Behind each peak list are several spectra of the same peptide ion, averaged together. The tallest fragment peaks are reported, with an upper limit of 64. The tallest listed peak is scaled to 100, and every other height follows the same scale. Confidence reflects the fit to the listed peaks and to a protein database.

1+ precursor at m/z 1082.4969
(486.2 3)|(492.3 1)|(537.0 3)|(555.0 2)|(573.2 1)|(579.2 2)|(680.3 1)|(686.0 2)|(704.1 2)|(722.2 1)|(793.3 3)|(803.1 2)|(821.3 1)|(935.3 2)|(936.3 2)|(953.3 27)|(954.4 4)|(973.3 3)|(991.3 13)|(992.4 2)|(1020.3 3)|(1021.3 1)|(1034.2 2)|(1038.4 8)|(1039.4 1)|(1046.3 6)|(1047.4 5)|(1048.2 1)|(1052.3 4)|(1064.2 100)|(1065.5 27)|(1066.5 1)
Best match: EC[Carbamidomethyl]ITSMVSR
Posterior probability: 0.99
Mods: carbamidomethylation on C2
Elemental formula: C42H75N13O16S2
Share of listed intensity explained: 69%
Backbone bonds with an ion: 1 of 8
Species: Escherichia coli
Order not fixed by the main ion series: C2-R9
Ion assignments:
y8	953.3
b4-H2O	486.2
b6-H2O	704.1
prec-H2O	1064.2
prec-NH3	1065.5
y8 13C	954.4

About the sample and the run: Sample organism: Escherichia coli. MS/MS fragmentation: CID. The fragment scans are low resolution (about ±0.5 m/z).